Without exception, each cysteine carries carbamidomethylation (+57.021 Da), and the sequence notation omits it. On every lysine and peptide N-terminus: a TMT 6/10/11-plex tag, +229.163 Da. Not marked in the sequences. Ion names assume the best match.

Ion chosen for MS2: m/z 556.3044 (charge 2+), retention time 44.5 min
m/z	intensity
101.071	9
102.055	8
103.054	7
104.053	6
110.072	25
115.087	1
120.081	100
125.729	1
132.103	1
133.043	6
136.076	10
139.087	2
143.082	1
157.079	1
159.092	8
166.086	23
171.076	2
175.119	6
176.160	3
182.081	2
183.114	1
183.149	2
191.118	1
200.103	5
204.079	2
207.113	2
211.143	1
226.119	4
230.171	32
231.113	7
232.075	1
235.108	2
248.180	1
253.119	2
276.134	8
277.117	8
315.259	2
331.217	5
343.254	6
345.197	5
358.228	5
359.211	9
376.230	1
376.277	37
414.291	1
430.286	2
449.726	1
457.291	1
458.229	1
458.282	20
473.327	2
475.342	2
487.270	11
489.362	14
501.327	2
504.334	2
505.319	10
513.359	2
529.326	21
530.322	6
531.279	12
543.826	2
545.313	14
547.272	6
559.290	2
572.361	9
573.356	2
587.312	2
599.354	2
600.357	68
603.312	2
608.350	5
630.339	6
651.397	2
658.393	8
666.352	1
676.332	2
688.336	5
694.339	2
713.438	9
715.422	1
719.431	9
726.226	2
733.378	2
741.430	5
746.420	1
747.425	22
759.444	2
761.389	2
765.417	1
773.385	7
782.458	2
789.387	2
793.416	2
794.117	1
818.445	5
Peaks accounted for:
- Imm-F, 120.081
- b4, 600.357
- tag ion, 230.171
- y1, 166.086
- b5, 747.425
- b2, 458.282
- Imm-Q, 101.071
- a4, 572.361
- a5, 719.431
- b1, 359.211
- y2-NH3, 277.117
- y2-H2O, 276.134
- Imm-E, 102.055
- internal AQ, 200.103
- a1, 331.217
- a2, 430.286
- a3, 501.327
- internal AA-CO, 115.087
- internal AA, 143.082
Top candidate: EVAAFAQF (confidence 0.99)
Modifications: only the fixed ones; Monoisotopic mass: 1110.5913 Da; Matched intensity: 49%; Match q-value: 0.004; Organism: Homo sapiens; Peptide ends: one end was not made by the enzyme; Residues the ladder does not order: A6-Q7

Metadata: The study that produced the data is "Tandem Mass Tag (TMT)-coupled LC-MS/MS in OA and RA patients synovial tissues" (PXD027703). Species sampled: Homo sapiens. Conditions of this sample: run type: fraction series; material: synovial tissue; mixed groups: rheumatoid arthritis pools and osteoarthritis pools; extract: high pH reversed-phase peptide fraction. The protein sample was treated with trypsin for digestion. The instrument in this experiment was Q Exactive; ions were fragmented by HCD.